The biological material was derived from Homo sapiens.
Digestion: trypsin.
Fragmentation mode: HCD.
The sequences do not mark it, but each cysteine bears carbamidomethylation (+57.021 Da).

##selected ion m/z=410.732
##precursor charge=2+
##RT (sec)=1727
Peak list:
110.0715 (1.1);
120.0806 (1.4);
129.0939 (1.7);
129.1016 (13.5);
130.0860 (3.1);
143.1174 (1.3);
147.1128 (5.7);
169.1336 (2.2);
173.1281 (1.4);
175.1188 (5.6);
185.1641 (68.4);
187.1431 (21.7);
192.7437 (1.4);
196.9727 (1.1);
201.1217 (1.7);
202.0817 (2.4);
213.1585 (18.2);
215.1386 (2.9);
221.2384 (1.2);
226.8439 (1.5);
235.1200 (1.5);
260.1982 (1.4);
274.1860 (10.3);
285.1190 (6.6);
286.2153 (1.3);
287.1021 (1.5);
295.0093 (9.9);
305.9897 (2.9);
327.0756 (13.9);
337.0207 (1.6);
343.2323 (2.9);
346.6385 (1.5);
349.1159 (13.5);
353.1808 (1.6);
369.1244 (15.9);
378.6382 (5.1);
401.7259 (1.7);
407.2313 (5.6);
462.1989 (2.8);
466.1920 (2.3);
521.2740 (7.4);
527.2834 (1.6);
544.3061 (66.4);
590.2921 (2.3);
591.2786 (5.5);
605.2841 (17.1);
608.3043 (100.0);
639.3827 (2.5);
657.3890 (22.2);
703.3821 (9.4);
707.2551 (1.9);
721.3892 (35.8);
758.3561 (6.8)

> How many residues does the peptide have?
Peptide length = 7 residues.

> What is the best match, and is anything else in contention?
{"VLSNM[+15.9949]IK": "near certain"}

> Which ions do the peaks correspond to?
y_1 147.1128
y_2 260.1982
y_3 407.2313
y_4 521.2740
y_5 608.3043
y_6 721.3892
b_2 213.1585
y_1-H2O 129.1016
y_1-NH3 130.0860
y_3-CH4SO 343.2323
y_5-CH4SO 544.3061
y_5-H2O 590.2921
y_5-NH3 591.2786
y_6-CH4SO 657.3890
y_6-H2O 703.3821
a_2 185.1641
precursor-H2O++ 401.7259
internal LS-CO 173.1281
internal LS 201.1217
internal SN 202.0817
internal SNM[+15.9949] 349.1159
internal LSNM[+15.9949] 462.1989

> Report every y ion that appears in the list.
y1, y2, y3, y4, y5 and y6.

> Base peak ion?
The annotation at m/z 608.3043 is y_5, which stands for the last 5 residues (SNMIK), charge 1+.

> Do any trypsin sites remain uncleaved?
Missed cleavages: none.

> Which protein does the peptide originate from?
Ribosome biogenesis protein NSA2 homolog (NSA2, O95478), residues 101 to 107.